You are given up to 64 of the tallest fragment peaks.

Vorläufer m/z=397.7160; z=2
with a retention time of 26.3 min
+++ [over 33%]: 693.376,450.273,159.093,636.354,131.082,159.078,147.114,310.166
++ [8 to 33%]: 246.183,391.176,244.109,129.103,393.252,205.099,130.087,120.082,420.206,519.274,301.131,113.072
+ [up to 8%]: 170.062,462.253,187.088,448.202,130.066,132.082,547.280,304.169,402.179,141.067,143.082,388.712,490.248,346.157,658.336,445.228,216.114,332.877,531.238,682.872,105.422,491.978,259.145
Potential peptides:
1. TGWGFVK	99%
Modified residues: none
Formula: C39H55N9O9
Calculated mass: 793.4123 Da
Mass error: +6.5 ppm
Share of listed intensity explained: 88%
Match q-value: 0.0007
Protein match: Starch/carbohydrate-binding module (Family 53) (SAMN02745219_02820, A0A1M6K8I3)
Residues whose order the peaks leave open: none
Peaks accounted for: immonium F 120.082, y1-H2O 129.103, y1-NH3 130.087, a2 131.082, b2-H2O 141.067, y1 147.114, b2 159.078, immonium W 159.093, internal-GF 205.099, internal-GW-CO 216.114, internal-GW 244.109, y2 246.183, internal-GWG 301.131, internal-GFV 304.169, y5-NH3++ 310.166, precursor-H2O++ 388.712, internal-WGF 391.176, y3 393.252, b4 402.179, internal-GWGF 448.202, y4 450.273, internal-WGFV 490.248, b5-H2O 531.238, y5 636.354, y6 693.376

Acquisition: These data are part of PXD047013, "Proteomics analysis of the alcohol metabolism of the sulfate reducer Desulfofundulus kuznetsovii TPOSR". This sample is of Desulfofundulus sp. TPOSR origin. Experimental condition: strain: TPOSR (DSM 110707); genome: GCF_011393055.1; material: cells; treatment: methanol (20 mM) as electron donor; time: mid-exponential phase. Protein digestion was performed with trypsin. Data were collected with HCD fragmentation on Orbitrap Exploris 480.